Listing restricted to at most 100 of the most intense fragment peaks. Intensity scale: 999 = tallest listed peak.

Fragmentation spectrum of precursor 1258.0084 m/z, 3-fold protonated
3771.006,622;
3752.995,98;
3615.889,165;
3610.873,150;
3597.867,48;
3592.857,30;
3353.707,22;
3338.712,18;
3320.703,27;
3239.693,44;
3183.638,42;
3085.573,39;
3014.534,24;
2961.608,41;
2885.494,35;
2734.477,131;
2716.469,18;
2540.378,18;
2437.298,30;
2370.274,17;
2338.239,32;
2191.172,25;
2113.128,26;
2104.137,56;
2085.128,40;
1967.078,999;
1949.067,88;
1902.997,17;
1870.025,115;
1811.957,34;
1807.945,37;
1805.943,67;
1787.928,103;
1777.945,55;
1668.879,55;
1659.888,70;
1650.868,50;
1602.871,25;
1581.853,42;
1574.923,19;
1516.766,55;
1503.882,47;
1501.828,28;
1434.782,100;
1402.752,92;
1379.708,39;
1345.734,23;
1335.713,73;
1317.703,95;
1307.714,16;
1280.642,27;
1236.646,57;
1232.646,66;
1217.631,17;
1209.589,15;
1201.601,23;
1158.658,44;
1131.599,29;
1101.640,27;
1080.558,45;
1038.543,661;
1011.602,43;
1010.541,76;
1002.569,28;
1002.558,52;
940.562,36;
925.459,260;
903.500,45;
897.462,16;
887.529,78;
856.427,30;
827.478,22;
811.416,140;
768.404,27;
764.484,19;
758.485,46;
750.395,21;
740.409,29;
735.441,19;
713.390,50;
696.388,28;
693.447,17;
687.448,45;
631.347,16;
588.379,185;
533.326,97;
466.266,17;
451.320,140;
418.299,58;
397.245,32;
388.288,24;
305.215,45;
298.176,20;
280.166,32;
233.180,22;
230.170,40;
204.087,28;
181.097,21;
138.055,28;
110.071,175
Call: (+304.21)-LDYDNIPTVVFSHPPIGTVGLTEDEAVHK(+304.21)
Confidence: firm, 99%
Modified residues: a TMTpro tag on the N-terminus and a TMTpro tag on K29; Molecular formula: C159[13C]14H269N37[15N]4O52; Calculated monoisotopic mass: 3771.0016 Da; Intensity explained: 69%; Bond coverage: 26 of 28; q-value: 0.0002; Species: Rattus norvegicus; Order taken from the database: P7-T8, P15-I16
Assignments:
| m/z | ion |
|---|---|
| 110.071 | immonium H |
| 280.166 | internal-PTV-H2O |
| 298.176 | internal-PTV |
| 305.215 | intact tag |
| 397.245 | internal-PTVV |
| 418.299 | b1+ |
| 451.320 | y1+ |
| 466.266 | internal-PPIGT |
| 533.326 | b2+ |
| 588.379 | y2+ |
| 631.347 | internal-PTVVFS |
| 687.448 | y3+ |
| 696.388 | b3+ |
| 758.485 | y4+ |
| 811.416 | b4+ |
| 887.529 | y5+ |
| 897.462 | a5+ |
| 925.459 | b5+ |
| 1002.558 | y6+ |
| 1038.543 | b6+ |
| 1131.599 | y7+ |
| 1232.646 | y8+ |
| 1236.646 | b8+ |
| 1307.714 | a9+ |
| 1317.703 | b9-H2O+ |
| 1335.713 | b9+ |
| 1345.734 | y9+ |
| 1402.752 | y10+ |
| 1434.782 | b10+ |
| 1501.828 | y11+ |
| 1581.853 | b11+ |
| 1602.871 | y12+ |
| 1650.868 | b12-H2O+ |
| 1659.888 | y13+ |
| 1668.879 | b12+ |
| 1777.945 | a13+ |
| 1787.928 | b13-H2O+ |
| 1805.943 | b13+ |
| 1870.025 | y15+ |
| 1902.997 | b14+ |
| 1949.067 | y16-H2O+ |
| 1967.078 | y16+ |
| 2085.128 | a16+ |
| 2104.137 | y17+ |
| 2113.128 | b16+ |
| 2191.172 | y18+ |
| 2338.239 | y19+ |
| 2370.274 | b19+ |
| 2437.298 | y20+ |
| 2540.378 | b21+ |
| 2716.469 | y23-H2O+ |
| 2734.477 | y23+ |
| 2885.494 | b24+ |
| 2961.608 | y25+ |
| 3014.534 | b25+ |
| 3085.573 | b26+ |
| 3239.693 | y27+ |

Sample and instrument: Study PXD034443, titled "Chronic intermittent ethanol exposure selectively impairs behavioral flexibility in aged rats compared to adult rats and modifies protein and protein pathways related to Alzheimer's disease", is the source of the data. Derived from Rattus norvegicus. Sample conditions: material: hippocampus; time: young adult (8 weeks old at start); tmt mix: ethanol gavage and water gavage rats; fraction: 3. Proteins were digested with trypsin. Which instrument? Q Exactive HF.